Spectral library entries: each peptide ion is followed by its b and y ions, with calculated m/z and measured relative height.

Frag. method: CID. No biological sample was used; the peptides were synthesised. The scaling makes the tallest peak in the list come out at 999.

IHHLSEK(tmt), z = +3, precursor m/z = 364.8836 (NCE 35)
251.150 172 b_2
294.666 620 b_5^2
296.679 172 y_3^2
353.221 344 y_4^2
376.276 551 y_1
388.209 310 b_3
421.750 241 y_5^2
490.280 999 y_6^2
501.293 138 b_4
505.318 448 y_2
588.325 34 b_5
592.350 138 y_3
705.434 34 y_4

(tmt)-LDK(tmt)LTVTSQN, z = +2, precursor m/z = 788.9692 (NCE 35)
261.119 20 y_2
343.254 90 b_1
449.199 40 y_4
458.281 490 b_2
515.339 290 b_5^2
560.332 10 y_8^2
564.873 420 b_6^2
615.397 589 b_7^2
617.846 30 y_9^2
649.315 30 y_6
658.913 430 b_8^2
722.942 999 b_9^2
762.399 80 y_7
815.539 70 b_3
928.623 80 b_4
1029.671 80 b_5
1119.657 310 y_8
1128.739 140 b_6
1229.787 30 b_7
1234.684 60 y_9
1316.819 10 b_8

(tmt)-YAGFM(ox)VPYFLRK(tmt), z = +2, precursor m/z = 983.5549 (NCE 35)
376.276 420 y_1
393.234 160 b_1
464.271 140 b_2
521.292 100 b_3
526.826 20 y_6^2
532.377 70 y_2
645.461 90 y_3
649.878 20 y_8^2
668.361 160 b_4
723.412 50 y_9^2
751.923 180 y_10^2
787.442 90 y_11^2
792.529 70 y_4
795.921 180 b_11^2
815.396 240 b_5
914.464 370 b_6
955.593 250 y_5
1011.517 30 b_7
1052.645 999 y_6
1151.714 300 y_7
1174.580 20 b_8
1298.749 120 y_8
1321.649 50 b_9
1434.733 20 b_10
1445.818 30 y_9
1502.839 180 y_10
1573.876 250 y_11
1590.834 180 b_11

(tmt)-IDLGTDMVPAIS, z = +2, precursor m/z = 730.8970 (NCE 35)
387.224 356 y_4
975.502 51 b_7
1074.570 999 b_8
1242.660 68 b_10

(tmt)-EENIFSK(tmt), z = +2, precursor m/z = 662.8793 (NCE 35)
359.213 454 b_1
376.276 480 y_1
419.255 39 y_5^2
463.308 493 y_2
488.255 480 b_2
602.298 675 b_3
610.376 999 y_3
715.382 597 b_4
723.460 260 y_4
837.503 661 y_5
862.451 376 b_5
949.483 260 b_6
966.546 545 y_6

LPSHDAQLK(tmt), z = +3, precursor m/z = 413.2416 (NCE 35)
211.144 30 b_2
245.184 110 y_2^2
275.635 20 b_5^2
298.176 10 b_3
309.213 60 y_3^2
311.153 60 b_6^2
344.731 30 y_4^2
375.182 799 b_7^2
376.276 999 y_1
402.245 120 y_5^2
431.725 220 b_8^2
435.235 40 b_4
470.774 30 y_6^2
489.360 629 y_2
514.290 230 y_7^2
550.262 70 b_5
562.817 909 y_8^2
617.418 30 y_3
621.299 90 b_6
749.358 170 b_7

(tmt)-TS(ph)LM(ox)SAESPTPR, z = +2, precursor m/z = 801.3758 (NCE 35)
272.172 60 y_2
331.218 60 b_1
343.677 20 y_6^2
373.219 30 y_3
470.272 180 y_4
498.216 120 b_2
557.304 999 y_5
611.300 60 b_3
636.271 10 y_11^2
686.347 130 y_6
757.384 180 y_7
758.336 230 b_4
844.416 260 y_8
845.368 80 b_5
916.405 30 b_6
991.451 200 y_9
1045.447 450 b_7
1104.535 350 y_10
1132.479 30 b_8
1271.534 30 y_11
1330.580 30 b_10

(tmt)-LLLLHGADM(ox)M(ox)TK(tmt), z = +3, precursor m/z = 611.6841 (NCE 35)
343.254 108 b_1
376.276 459 y_1
386.201 540 y_4^2
410.286 297 b_5^2
438.797 459 b_6^2
443.714 216 y_5^2
474.316 324 b_7^2
477.323 270 y_2
479.233 54 y_6^2
507.743 378 y_7^2
531.829 729 b_8^2
569.422 999 b_3
576.273 243 y_8^2
605.347 891 b_9^2
624.359 135 y_3
632.815 135 y_9^2
678.865 162 b_10^2
682.506 432 b_4
689.357 81 y_10^2
729.388 243 b_11^2
745.899 108 y_11^2
771.394 216 y_4
819.565 351 b_5
886.421 135 y_5
957.458 54 y_6
1014.480 108 y_7
1062.651 81 b_8

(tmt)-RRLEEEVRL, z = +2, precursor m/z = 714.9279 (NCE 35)
386.271 20 b_1
387.271 170 y_3
516.314 80 y_4
521.796 10 b_6^2
522.296 20 y_8^2
542.372 20 b_2
571.330 10 b_7^2
645.357 110 y_5
649.381 999 b_8^2
655.456 80 b_3
774.399 20 y_6
784.499 110 b_4
887.483 50 y_7
913.542 130 b_5
1042.584 100 b_6
1043.584 70 y_8
1141.653 10 b_7

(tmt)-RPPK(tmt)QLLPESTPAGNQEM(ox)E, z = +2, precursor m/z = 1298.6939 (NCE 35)
891.351 666 y_8
937.635 500 b_4
1023.099 333 b_15^2
1065.693 166 b_5
1087.128 666 b_16^2
1151.650 999 b_17^2
1178.777 666 b_6
1225.167 500 b_18^2
1517.957 833 b_9
1604.989 166 b_10
1706.036 833 b_11

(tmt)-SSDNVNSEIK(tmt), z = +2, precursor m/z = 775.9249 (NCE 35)
317.202 78 b_1
376.276 344 y_1
404.234 55 b_2
459.777 22 y_6^2
489.360 389 y_2
519.261 999 b_3
574.311 11 y_8^2
617.827 89 y_9^2
618.402 111 y_3
633.304 200 b_4
705.434 200 y_4
732.373 278 b_5
819.477 278 y_5
846.415 133 b_6
918.546 100 y_6
933.448 111 b_7
1032.589 910 y_7
1062.490 400 b_8
1147.616 78 y_8
1175.574 233 b_9
1234.648 111 y_9

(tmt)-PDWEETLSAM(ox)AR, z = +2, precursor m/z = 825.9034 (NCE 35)
442.250 999 b_2
757.372 285 b_4
886.414 285 b_5
1209.557 571 y_10